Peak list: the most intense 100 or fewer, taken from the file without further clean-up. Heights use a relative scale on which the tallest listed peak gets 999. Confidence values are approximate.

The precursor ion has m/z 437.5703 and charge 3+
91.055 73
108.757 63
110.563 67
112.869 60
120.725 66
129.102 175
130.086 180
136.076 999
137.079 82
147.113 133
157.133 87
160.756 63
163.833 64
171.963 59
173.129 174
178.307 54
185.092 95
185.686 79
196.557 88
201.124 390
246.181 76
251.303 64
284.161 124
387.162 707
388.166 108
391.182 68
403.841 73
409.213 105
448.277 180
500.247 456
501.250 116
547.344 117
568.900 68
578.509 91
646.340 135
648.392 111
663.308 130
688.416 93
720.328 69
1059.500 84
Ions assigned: 147.113 y1 +K, 246.181 y2 +V, 448.277 y4 +TT, 547.344 y5 +V, 648.392 y6 +T, 387.162 b3 +RDD, 500.247 b4 +L, 663.308 b5 +Y, 129.102 y1-H2O, 130.086 y1-NH3, 173.129 internal-TV-CO, 201.124 internal-TV, 136.076 Imm-Y, 137.079 Imm-Y iso1, 388.166 b3 iso1, 501.250 b4 iso1
Putative peptide: RDDLYTVTTVK 0.99
Elemental formula: C57H95N15O20
Calculated mass: 1309.6878 Da
Mass error: +1.0 ppm
Share of listed intensity explained: 69%
Cleavages seen: 7 of 10
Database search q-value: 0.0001
Neutral mass: 1309.689 Da
Stretches of unproven order: R1-D3

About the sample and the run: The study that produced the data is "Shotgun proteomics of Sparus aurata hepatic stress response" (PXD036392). Source species: Sparus aurata. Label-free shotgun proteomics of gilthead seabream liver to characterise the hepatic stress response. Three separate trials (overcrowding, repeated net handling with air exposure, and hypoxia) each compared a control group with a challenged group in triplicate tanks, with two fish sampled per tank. The sample: material: liver; trial: overcrowding; time: 54 days. The proteins were cleaved with trypsin. Instrument used: Q Exactive.